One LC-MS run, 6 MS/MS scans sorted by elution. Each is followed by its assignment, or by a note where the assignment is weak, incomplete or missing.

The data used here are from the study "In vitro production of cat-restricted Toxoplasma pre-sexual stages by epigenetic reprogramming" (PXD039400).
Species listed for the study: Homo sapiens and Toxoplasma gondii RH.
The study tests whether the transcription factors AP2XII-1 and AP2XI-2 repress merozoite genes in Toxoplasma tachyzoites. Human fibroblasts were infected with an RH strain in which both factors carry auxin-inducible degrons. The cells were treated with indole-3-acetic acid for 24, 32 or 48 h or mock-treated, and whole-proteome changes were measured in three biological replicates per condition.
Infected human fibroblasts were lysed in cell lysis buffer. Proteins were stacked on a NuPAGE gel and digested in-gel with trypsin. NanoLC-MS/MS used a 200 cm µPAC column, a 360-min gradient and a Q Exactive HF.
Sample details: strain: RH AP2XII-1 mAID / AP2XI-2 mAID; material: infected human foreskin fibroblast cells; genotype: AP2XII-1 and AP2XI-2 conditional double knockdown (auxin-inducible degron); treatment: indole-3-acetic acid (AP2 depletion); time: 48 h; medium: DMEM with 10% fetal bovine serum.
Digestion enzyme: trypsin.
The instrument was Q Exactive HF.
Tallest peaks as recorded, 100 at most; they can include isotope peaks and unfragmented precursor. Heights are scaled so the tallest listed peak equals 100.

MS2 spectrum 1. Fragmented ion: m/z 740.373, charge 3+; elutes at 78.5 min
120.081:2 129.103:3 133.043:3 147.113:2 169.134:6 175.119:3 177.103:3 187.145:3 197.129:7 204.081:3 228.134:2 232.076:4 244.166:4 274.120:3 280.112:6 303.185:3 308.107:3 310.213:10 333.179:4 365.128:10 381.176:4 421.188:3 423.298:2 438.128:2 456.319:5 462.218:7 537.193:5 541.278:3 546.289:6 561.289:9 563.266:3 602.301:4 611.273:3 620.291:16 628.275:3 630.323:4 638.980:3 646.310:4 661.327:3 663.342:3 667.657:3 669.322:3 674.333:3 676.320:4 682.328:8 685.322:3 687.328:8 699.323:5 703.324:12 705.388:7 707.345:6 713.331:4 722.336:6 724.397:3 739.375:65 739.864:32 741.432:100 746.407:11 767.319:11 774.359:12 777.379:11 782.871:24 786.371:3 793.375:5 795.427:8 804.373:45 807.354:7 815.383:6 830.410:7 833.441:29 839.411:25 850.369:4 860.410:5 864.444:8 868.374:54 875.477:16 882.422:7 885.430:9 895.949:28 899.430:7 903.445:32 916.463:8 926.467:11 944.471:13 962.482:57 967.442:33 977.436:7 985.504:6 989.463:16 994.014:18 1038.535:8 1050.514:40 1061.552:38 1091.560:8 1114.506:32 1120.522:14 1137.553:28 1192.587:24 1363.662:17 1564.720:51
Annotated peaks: 147.11 = y(1), 333.18 = y(3), 462.22 = y(4), 561.29 = y(5), 746.41 = y(7), 833.44 = y(8), 962.48 = y(9), 1061.55 = y(10), 1192.59 = y(11), 1363.66 = y(13), 682.33 = y(13)^2, 1564.72 = y(15), 782.87 = y(15)^2, 839.41 = y(16)^2, 895.95 = y(17)^2, 994.01 = y(19)^2, 232.08 = b(2), 541.28 = b(5), 129.10 = y(1)-18, 944.47 = y(9)-18, 774.36 = y(15)-17^2, 830.41 = y(16)-18^2, 985.50 = y(19)-17^2, 204.08 = a(2), 310.21 = internal PVL, 423.30 = internal PVLL, 133.04 = Imm-C(cam)
Sequence: AC(cam)PVLLSNGNMVESGKVEGEK with an M+1 precursor, probability 99%
Modified residues: carbamidomethylation on C2
Chemical formula: C92H156N26O33S2
Precursor neutral mass: 2218.097 Da (M+1 peak)

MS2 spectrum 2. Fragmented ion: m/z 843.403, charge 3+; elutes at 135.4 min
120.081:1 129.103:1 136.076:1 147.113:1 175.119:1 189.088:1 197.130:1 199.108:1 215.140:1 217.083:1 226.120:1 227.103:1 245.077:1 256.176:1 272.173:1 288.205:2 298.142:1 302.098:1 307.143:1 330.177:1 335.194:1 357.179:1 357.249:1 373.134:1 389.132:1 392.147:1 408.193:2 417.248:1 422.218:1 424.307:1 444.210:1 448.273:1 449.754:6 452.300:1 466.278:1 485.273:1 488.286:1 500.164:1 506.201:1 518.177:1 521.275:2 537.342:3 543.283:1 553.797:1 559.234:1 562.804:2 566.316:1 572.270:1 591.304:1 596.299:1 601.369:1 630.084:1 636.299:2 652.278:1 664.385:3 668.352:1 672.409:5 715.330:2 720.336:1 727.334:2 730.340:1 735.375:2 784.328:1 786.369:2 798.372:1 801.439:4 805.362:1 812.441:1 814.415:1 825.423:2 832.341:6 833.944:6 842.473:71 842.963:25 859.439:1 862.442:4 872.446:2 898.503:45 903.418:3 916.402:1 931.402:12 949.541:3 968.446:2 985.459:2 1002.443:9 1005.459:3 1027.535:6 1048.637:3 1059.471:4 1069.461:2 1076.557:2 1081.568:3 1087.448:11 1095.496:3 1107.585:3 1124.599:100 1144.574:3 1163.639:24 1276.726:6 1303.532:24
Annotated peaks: 175.12 = y(1), 288.21 = y(2), 417.25 = y(3), 488.29 = y(4), 601.37 = y(5), 672.41 = y(6), 801.44 = y(7), 898.50 = y(8), 449.75 = y(8)^2, 1027.54 = y(9), 1124.60 = y(10), 562.80 = y(10)^2, 217.08 = b(2), 389.13 = b(4), 518.18 = b(5), 832.34 = b(8), 931.40 = b(9), 1002.44 = b(10), 1059.47 = b(11), 1303.53 = b(13), 652.28 = b(13)^2, 1107.59 = y(10)-17, 553.80 = y(10)-18^2, 500.16 = b(5)-18, 189.09 = a(2), 197.13 = internal VP, 199.11 = internal PE-28, 227.10 = internal PE, 245.08 = internal DE, 298.14 = internal PEA, 302.10 = internal EGD, 357.18 = internal GEVA, 373.13 = internal AGED, 444.21 = internal EKGE
Sequence: SEGDEKGEVAGEDVPEPEALAELR with an M+2 precursor, probability 99%
Modified residues: none
Chemical formula: C105H168N28O44
Source protein: RNA pseudouridine synthase domain containing protein (BN1205_108140, B9QMH6)
Position in protein: 2536-2559
Precursor neutral mass: 2527.187 Da (M+2 peak)

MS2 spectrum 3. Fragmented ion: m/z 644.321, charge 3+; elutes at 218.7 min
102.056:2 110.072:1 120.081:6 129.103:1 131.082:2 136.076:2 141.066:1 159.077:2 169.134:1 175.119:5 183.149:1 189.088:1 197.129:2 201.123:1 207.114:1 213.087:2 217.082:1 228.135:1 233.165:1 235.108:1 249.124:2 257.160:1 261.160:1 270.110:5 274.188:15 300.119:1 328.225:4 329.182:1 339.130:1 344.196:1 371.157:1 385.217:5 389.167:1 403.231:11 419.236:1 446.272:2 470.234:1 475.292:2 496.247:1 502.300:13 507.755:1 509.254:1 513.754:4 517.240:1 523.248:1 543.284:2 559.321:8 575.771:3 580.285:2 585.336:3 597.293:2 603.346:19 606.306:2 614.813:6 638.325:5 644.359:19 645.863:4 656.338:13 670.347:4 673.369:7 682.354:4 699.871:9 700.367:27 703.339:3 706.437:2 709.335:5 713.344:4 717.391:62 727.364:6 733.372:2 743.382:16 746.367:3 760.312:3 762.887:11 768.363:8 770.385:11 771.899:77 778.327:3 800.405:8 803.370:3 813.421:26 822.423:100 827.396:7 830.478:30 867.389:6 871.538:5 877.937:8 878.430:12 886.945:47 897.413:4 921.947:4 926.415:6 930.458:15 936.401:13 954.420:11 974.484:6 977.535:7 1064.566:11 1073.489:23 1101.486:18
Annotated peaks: none made
Sequence: no peptide assigned
Precursor neutral mass: 1929.941 Da

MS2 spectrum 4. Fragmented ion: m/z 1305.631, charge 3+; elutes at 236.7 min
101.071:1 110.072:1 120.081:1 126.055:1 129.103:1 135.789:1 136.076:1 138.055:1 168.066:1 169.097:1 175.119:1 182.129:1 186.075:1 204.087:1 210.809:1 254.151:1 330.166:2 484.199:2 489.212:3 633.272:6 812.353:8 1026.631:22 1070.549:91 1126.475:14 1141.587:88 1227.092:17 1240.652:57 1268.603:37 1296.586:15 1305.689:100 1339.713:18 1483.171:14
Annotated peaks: 175.12 = y(1), 1070.55 = y(10), 1141.59 = y(11), 1240.65 = y(12), 1339.71 = y(13), 1126.48 = b(9), 1296.59 = b(11), 169.10 = internal AP, 330.17 = internal SEL, 101.07 = Imm-Q, 120.08 = Imm-F
Sequence: SSFEFRNEEAVGQSELASLASSM(ox)TVVAPEGEALEVAR with an M+1 precursor, probability 55%; else SSFEFRNEEAVGQ(deam)SELASLASSM(ox)TVVAPEGEALEVAR, probability 5%
Deamidation and a 13C precursor both add about 1 Da.
Precursor neutral mass: 3913.871 Da (M+1 peak)

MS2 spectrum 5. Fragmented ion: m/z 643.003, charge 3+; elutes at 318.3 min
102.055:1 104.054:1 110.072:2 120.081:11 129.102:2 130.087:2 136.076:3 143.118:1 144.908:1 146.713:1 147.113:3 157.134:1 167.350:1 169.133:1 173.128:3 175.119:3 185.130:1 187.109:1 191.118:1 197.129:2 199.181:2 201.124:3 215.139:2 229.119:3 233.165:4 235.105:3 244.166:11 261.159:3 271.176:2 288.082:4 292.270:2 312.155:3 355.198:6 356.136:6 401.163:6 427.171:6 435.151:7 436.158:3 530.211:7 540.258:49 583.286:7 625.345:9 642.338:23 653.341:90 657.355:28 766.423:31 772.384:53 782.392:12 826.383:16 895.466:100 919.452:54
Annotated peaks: 147.11 = y(1), 244.17 = y(2), 657.36 = y(6), 772.38 = y(7), 919.45 = y(8), 356.14 = b(2), 427.17 = b(3), 540.26 = b(4), 653.34 = b(5), 766.42 = b(6), 895.47 = b(7), 129.10 = y(1)-18, 130.09 = y(1)-17, 355.20 = y(3)-17, 625.35 = a(5), 157.13 = internal AL-28, 185.13 = internal AL, 201.12 = internal DL-28, 229.12 = internal DL, 233.17 = internal LF-28, 261.16 = internal LF, 288.08 = internal DGD, 435.15 = internal FDGD, 102.06 = Imm-E, 110.07 = Imm-H, 120.08 = Imm-F, 436.16 = internal FDGD M+1
Sequence: HW(diox)ALLIELFDGDLQPK, probability 90%
Modified residues: dioxidation on W2
Chemical formula: C90H135N21O26
Source protein: Protein kinase (BN1205_058800, V4Z6L1)
Position in protein: 525-540
Precursor neutral mass: 1925.987 Da

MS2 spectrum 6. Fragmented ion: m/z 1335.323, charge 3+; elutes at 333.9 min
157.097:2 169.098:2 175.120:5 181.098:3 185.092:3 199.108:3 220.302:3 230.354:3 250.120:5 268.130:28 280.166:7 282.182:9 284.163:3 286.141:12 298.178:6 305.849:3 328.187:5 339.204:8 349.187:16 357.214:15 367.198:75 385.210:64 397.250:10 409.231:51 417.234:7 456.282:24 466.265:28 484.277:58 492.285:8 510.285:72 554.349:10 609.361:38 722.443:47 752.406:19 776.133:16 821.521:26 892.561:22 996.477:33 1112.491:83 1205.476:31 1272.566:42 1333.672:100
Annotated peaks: 175.12 = y(1), 409.23 = y(3), 510.29 = y(4), 752.41 = y(6), 996.48 = y(8), 1112.49 = y(20)^2, 185.09 = b(2), 286.14 = b(3), 385.21 = b(4), 484.28 = b(5), 268.13 = b(3)-18, 367.20 = b(4)-18, 466.27 = b(5)-18, 157.10 = a(2), 357.21 = a(4), 456.28 = a(5), 169.10 = internal PA, 181.10 = internal PT-18, 199.11 = internal PT, 280.17 = internal PTV-18, 282.18 = internal PAI, 298.18 = internal PTV, 328.19 = internal LDV, 609.36 = internal PAILDV
Sequence: SPTVVPAILDVLVAM(ox)GAEPDVQGGGPEDFEEDELTPHR with an M+1 precursor, probability 90%
Modified residues: oxidation on M15
Chemical formula: C174H272N44O62S
Source protein: HEAT repeat-containing protein (BN1205_024070, B9PGR6)
Position in protein: 316-353
Precursor neutral mass: 4002.947 Da (M+1 peak)